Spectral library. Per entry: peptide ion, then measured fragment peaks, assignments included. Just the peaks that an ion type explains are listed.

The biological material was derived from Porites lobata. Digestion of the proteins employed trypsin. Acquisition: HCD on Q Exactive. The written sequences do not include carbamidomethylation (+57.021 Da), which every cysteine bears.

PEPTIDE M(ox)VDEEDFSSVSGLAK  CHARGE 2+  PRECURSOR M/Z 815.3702
120.0810 15 immonium F
129.1023 14 y1-H2O
130.0864 7 y1-NH3
147.1128 17 y1
183.1128 6 b2-CH4SO
185.1286 5 int LA
201.1234 5 y2-NH3
218.1499 15 y2
219.1161 100 a2
245.0771 5 int DE
247.1110 38 b2
259.0924 5 int EE
298.1396 7 b3-CH4SO
362.1376 24 b3
374.1199 5 int DEE
388.2550 13 y4
475.2870 21 y5
491.1804 7 b4
574.3552 7 y6
661.3878 10 y7
748.4193 24 y8
895.4883 17 y9
1010.5161 21 y10
1139.5562 15 y11
1268.6000 13 y12
1383.6271 35 y13
Confidence: very strong, 99%

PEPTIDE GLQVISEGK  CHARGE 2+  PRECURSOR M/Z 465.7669
72.0815 11 immonium V
84.0449 10 immonium E-H2O
84.0814 3 immonium K-NH3
86.0970 63 immonium L/I
101.0714 45 immonium Q
102.0553 5 immonium E
129.1023 6 y1-H2O
130.0862 3 y1-NH3
143.1179 100 a2
147.1128 5 y1
171.1127 37 b2
173.1284 1 int IS-CO
183.1127 7 int IS-H2O
185.1649 6 int VI-CO
186.1236 4 y2-H2O
200.1392 4 int QV-CO
201.1231 4 int IS
204.1342 24 y2
213.1600 4 int VI
228.1343 3 int QV
242.1500 1 int LQ
267.1505 1 y5++
299.1710 19 b3
315.1660 4 y3-H2O
333.1768 3 y3
371.7080 26 y7-H2O++
398.2399 4 b4
420.2086 25 y4
456.7611 3 p-H2O++
533.2927 23 y5
632.3613 19 y6
743.3924 7 y7-NH3
760.4213 6 y7
Confidence: very strong, 99%

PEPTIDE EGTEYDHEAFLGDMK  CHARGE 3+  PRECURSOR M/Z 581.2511
120.0809 73 immonium F
129.1023 33 y1-H2O
130.0864 21 y1-NH3
136.0756 23 immonium Y
147.1127 40 y1
159.0761 8 a2
169.0607 32 b2-H2O
187.0709 8 b2
203.1022 6 int TE-CO
213.0870 12 int TE-H2O
231.0976 12 int TE
233.1646 9 int FL-CO
253.0926 16 int DH
260.1428 11 y2-H2O
261.1590 6 int FL
267.1085 7 int HE
270.1082 18 b3-H2O
278.1530 100 y2
286.1393 14 int LGD
382.1382 12 int DHE
393.1797 8 y3
399.1507 7 b4-H2O
416.1564 7 int YDH
450.2013 48 y4
453.1715 5 int DHEA
524.2495 28 y9++
545.1984 11 int EYDH
563.2849 36 y5
572.7603 7 y10-H2O++
654.2896 10 y11-H2O++
663.2943 33 y11++
710.3547 26 y6
718.8107 23 y12-H2O++
727.8149 10 y12++
781.3901 27 y7
910.4308 17 y8
943.3431 19 b8-H2O
1014.3781 21 b9-H2O
1161.4524 10 b10-H2O
Confidence: very strong, 99%

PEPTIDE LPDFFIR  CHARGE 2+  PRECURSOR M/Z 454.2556
70.0659 99 immonium P
86.0970 100 immonium L/I
120.0810 10 immonium F
175.1190 11 y1
183.1492 11 a2
185.0922 10 int PD-CO
211.1441 6 b2
213.0869 23 int PD
261.1597 1 int FI
271.1767 1 y2-NH3
288.2029 4 y2
326.1715 1 b3
360.1554 3 int PDF
388.7072 4 y6-H2O++
397.7133 74 y6++
410.1693 1 int DFF
435.2714 9 y3
507.2258 1 int PDFF
582.3397 33 y4
697.3668 35 y5
794.4194 12 y6
Confidence: very strong, 99%